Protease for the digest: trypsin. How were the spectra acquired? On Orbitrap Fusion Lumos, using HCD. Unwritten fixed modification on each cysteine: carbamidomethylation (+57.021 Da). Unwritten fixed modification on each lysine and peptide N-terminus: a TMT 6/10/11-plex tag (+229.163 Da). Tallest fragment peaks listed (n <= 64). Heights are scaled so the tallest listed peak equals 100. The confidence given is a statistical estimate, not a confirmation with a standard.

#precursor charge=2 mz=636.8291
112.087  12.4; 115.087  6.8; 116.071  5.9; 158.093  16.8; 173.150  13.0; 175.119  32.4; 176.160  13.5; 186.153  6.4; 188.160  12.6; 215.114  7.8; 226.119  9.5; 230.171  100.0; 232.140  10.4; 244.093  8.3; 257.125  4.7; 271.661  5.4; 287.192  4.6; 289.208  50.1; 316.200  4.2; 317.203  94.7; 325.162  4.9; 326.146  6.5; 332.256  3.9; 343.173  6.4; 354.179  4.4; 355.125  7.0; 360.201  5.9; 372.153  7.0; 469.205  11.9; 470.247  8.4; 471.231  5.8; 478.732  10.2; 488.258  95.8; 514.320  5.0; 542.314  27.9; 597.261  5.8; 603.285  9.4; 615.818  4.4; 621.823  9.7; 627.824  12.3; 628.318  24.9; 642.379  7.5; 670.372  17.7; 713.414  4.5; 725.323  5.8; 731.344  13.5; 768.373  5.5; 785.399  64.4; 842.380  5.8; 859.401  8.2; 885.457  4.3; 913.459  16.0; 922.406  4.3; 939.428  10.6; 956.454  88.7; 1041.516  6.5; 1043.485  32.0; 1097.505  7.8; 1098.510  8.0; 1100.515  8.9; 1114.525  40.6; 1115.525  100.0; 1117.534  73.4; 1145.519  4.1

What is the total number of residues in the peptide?
It contains 9 residues.

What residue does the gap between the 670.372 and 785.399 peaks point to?
They sit 115.027 apart, and that matches aspartate (D) (residue mass 115.027).

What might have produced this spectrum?
SPQQDQQGR [99%]

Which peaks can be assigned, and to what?
* 230.17 = whole tag
* 488.26 = y4
* 317.20 = b1
* 956.45 = y8
* 785.40 = b5
* 289.21 = a1
* 175.12 = y1
* 542.31 = b3
* 628.32 = parent-NH3++
* 670.37 = b4
* 158.09 = y1-NH3
* 913.46 = b6
* 731.34 = y6
* 112.09 = immonium R-NH3
* 627.82 = parent-H2O++
* 469.21 = internal-PQQD
* 939.43 = y8-NH3
* 232.14 = y2
* 478.73 = y8++
* 226.12 = internal-PQ
* 603.29 = y5
* 470.25 = y4-H2O
* 244.09 = internal-QD
* 859.40 = y7
* 215.11 = y2-NH3
* 642.38 = a4
* 372.15 = internal-QQD
* 1041.52 = b7
* 343.17 = y3-NH3
* 360.20 = y3
* 597.26 = internal-PQQDQ
* 725.32 = internal-PQQDQQ
* 471.23 = y4-NH3
* 842.38 = y7-NH3
* 768.37 = b5-NH3
* 514.32 = a3
* 257.13 = internal-QQ
* 354.18 = internal-PQQ
* 885.46 = a6

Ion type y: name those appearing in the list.
y1, y2, y3, y4, y5, y6, y7 and y8.

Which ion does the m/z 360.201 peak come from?
That's y3 at m/z 360.201, in other words the last 3 residues (QGR), charge 1+.

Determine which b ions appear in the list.
b1, b3, b4, b5, b6 and b7.

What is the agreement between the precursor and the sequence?
The calculated value is m/z 636.8283, and the resulting error is +1.2 ppm.